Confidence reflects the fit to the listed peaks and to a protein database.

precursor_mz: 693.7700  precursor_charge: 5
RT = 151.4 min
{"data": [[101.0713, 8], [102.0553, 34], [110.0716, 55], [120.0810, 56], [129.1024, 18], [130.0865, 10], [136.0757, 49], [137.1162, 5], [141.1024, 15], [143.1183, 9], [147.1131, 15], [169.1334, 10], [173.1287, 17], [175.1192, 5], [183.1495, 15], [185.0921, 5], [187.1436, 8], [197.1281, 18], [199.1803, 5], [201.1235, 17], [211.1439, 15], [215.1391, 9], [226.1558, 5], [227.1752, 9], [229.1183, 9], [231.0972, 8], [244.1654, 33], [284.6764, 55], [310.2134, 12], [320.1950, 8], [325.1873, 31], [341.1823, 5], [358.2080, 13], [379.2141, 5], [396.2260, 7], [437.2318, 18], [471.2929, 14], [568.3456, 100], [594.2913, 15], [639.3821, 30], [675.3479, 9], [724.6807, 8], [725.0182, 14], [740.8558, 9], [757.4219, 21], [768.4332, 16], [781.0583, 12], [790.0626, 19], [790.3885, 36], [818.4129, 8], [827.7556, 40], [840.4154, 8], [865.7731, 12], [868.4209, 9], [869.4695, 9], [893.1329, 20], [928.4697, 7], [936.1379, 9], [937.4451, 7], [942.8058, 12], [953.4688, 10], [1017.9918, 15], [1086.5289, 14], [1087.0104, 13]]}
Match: IWHHTFYNELRVAPEEHPILLTEAPLNPK (very likely, 90%)
PTMs: none
Elemental formula: C162H242N42O43
Calculated monoisotopic mass: 3463.8041 Da
Intensity explained: 64%
Cleavages seen: 9 of 28
Precursor neutral mass: 3463.814 Da
Order not fixed by the main ion series: I1-H3, H4-L21
Ion assignments: 568.3456: y5, 120.0810: imm F, 110.0716: imm H, 284.6764: y5 2+, 136.0757: imm Y, 790.3885: b12-NH3 2+, 102.0553: imm E, 244.1654: y2, 325.1873: int. PLN, 639.3821: y6, 129.1024: y1-H2O, 437.2318: b3, 197.1281: int. LT-H2O, 768.4332: y7, 183.1495: int. PI-CO, 211.1439: int. PI, 147.1131: y1, 471.2929: y4, 358.2080: y3, 130.0865: y1-NH3, 227.1752: int. IL, 215.1391: int. LT, 869.4695: y8, 740.8558: b11-NH3 2+, 320.1950: y6 2+, 187.1436: int. LT-CO, 231.0972: int. TE, 396.2260: int. APLN, 199.1803: int. IL-CO, 341.1823: y3-NH3, 226.1558: y2-H2O

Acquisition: The analysed material came from Homo sapiens. Recorded for this sample: material: formalin-fixed paraffin-embedded tumor tissue; clinical group: diffuse large B-cell lymphoma; mixed: patient tumor and super-SILAC cell line standard; extract: tryptic peptides, strong anion exchange fractionation. Protease: trypsin. Precursor fragmentation: HCD.